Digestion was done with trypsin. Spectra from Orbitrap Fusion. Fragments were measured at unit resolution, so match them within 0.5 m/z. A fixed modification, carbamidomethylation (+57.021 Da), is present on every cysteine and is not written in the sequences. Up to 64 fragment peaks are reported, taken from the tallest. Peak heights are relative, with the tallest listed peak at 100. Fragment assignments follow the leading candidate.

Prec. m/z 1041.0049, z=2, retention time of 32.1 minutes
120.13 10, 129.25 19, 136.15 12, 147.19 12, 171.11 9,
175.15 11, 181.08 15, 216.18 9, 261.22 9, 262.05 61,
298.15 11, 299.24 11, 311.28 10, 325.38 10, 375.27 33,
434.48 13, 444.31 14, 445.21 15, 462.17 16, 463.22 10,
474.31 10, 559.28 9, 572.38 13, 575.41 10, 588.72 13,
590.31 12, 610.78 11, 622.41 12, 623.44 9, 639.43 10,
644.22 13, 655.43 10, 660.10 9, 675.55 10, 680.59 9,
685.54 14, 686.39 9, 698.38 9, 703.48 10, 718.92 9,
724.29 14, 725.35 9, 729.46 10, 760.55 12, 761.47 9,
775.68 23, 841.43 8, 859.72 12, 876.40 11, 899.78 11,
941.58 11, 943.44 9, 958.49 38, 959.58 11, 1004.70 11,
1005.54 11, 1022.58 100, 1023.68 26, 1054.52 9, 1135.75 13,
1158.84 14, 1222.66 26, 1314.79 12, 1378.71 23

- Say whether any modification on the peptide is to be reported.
  Yes. Modification entry: oxidation on M2 and oxidation on M16.

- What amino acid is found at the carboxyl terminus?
  Lysine (K).

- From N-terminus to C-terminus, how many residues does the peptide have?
  19 residues.

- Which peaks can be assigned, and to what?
  1022.58 [y9] | 262.05 [b2] | 375.27 [b3] | 1023.68 [y9 M+1] | 1222.66 [y11] | 1378.71 [y13] | 129.25 [y1-H2O] | 462.17 [b4] | 445.21 [b4-NH3] | 685.54 [b6-H2O] | 444.31 [b4-H2O] | 724.29 [y6] | 1135.75 [y10] | 572.38 [b5-H2O] | 859.72 [b8] | 590.31 [b5] | 147.19 [y1] | 760.55 [b7] | 703.48 [b6] | 675.55 [a6] | 841.43 [b8-H2O]

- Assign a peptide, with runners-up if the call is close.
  {"NM(ox)LSQLGVSIPSNTNM(ox)NTK": "firm"}

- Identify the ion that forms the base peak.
  The ion observed at m/z 1022.58 is y9. It represents the last 9 residues (PSNTNMNTK), charge 1+.

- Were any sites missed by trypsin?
  None.

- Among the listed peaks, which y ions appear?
  y1, y6, y9, y10, y11 and y13.

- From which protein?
  Flagellar P-ring protein (flgI, P57426), residues 70 to 88.